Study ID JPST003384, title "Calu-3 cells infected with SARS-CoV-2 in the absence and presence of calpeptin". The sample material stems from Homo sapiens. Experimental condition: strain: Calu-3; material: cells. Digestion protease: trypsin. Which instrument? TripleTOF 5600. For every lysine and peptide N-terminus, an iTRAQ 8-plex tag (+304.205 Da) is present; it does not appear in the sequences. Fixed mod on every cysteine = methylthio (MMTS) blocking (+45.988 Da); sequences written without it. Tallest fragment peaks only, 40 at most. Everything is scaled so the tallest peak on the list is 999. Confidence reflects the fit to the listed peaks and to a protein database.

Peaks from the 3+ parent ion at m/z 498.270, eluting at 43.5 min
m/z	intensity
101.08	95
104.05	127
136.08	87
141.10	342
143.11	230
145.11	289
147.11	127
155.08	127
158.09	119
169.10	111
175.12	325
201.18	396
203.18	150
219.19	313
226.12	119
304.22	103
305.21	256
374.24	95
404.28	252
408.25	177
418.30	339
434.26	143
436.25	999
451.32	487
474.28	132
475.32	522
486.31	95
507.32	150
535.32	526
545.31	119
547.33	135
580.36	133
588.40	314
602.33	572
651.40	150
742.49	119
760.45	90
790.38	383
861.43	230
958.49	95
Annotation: y1 +R 175.12, y4 +GLE 474.28, y5 +A 545.31, y6 +G 602.33, y8 +GM 790.38, y9 +A 861.43, y10 +P 958.49, b1 +M 436.25, b2 +V 535.32, b5 +PAG 760.45, y1-NH3 158.09, a2 507.32, internal PA 169.10, internal PAG 226.12, imm(M) 104.05
First choice: MVPAGMGAGLER
Confidence: very high
PTMs: only the fixed ones
Molecular formula: C56[13C]7H109N18[15N]O18S2
Calculated monoisotopic mass: 1491.7845 Da
Matched intensity: 43%
Bond coverage: 9 of 11
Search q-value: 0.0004
Protein match: Heterogeneous nuclear ribonucleoprotein M (HNRNPM, P52272)
Residues: 532-543
Taxon: Homo sapiens
Neutral mass: 1491.788 Da